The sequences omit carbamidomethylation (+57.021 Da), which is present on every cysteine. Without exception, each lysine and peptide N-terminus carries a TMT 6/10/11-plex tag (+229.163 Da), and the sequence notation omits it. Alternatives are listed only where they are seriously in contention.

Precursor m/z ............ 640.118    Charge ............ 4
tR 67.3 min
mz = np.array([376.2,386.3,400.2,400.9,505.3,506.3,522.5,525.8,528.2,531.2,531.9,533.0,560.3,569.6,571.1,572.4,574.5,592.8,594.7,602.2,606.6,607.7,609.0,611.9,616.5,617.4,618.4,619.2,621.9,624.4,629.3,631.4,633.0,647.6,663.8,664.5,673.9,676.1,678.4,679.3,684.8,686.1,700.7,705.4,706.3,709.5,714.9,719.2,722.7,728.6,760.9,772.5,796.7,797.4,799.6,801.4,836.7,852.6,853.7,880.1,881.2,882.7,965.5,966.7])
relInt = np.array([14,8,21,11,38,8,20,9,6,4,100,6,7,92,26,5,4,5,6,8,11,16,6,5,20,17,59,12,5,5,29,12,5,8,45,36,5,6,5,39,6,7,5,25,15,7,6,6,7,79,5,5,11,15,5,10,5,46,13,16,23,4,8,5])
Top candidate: KLVPEDADEHLFSLEK, probability 0.99
Modified residues: only the fixed ones
Calculated monoisotopic mass: 2556.4408 Da
Share of listed intensity explained: 60%
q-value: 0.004
Organism: Mus musculus
Order taken from the database: K1-V3, P4-D6
Ion assignments: {"y1": 376.2, "y2": 505.3, "y3": 618.4, "y4": 705.4, "y5": 852.6, "y6": 965.5, "y8 2+": 616.5, "y9 2+": 673.9, "y10 2+": 709.5, "y13 2+": 880.1, "b3": 799.6, "b3 2+": 400.2, "b6 2+": 571.1, "b8 2+": 663.8, "b9 2+": 728.6, "b10 2+": 797.4, "b10 3+": 531.9, "b11 3+": 569.6, "y2 isotope": 506.3, "y3 isotope": 619.2, "y6 isotope": 966.7}

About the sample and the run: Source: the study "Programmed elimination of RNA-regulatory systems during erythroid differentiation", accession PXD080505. The study's record names Homo sapiens and Mus musculus. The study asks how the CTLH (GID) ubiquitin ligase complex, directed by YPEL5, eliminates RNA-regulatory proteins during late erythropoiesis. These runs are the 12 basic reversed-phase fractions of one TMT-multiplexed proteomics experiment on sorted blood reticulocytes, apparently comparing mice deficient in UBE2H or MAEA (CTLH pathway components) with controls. The sample: material: sorted blood reticulocytes; method: TMT multiplexed, SPS-MS3 with FAIMS; fraction: BPRP fraction 07. The peptides come from proteins digested with trypsin. Fragmentation used: CID. Fragments were measured at unit resolution, so match them within 0.5 m/z.